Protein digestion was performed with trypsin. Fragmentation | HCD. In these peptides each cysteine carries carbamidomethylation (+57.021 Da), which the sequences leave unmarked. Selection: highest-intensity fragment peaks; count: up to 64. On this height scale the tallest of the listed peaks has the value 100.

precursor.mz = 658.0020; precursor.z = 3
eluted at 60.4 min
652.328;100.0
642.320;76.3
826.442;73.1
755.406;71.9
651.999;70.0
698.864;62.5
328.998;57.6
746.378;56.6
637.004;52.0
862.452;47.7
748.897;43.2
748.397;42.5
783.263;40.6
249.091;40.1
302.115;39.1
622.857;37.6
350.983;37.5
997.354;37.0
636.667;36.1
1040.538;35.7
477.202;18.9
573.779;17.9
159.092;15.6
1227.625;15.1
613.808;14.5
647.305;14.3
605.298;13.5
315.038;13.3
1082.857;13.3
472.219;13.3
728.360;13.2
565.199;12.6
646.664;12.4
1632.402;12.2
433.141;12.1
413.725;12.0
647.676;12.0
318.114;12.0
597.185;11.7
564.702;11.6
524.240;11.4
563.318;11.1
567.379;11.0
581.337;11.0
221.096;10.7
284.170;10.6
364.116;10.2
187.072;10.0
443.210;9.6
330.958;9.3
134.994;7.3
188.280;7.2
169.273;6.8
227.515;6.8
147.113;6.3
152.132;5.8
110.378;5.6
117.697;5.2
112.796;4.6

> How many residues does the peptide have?
18 residues in total.

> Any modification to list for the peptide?
Yes. To be listed: oxidation on M1.

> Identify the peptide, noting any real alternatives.
M(ox)TDLVAVWDVALSDGVHK [very strong, 99%]

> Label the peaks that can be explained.
y_1 147.113 | W immonium 159.092 | a_2 221.096 | b_2 249.091 | y_2 284.170 | internal-WD 302.115 | b_3 364.116 | y_8++ 413.725 | internal-AVWD 472.219 | b_4 477.202 | y_11-NH3++ 605.298 | y_11++ 613.808 | precursor-CH4SO+++ 636.667 | precursor-CH4SO+++ 13C 637.004 | y_6 642.320 | b_6 647.305 | precursor-H2O+++ 651.999 | precursor-NH3+++ 652.328 | y_13++ 698.864 | b_7-H2O 728.360 | b_7 746.378 | y_14++ 748.397 | y_14++ 13C 748.897 | y_7 755.406 | y_8 826.442 | y_16++ 862.452 | y_10 1040.538

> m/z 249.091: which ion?
The ion at m/z 249.091 is b_2, corresponding to the first 2 residues (MT), charge 1+.

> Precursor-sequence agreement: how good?
A theoretical m/z of 657.9997 puts the error at +3.5 ppm.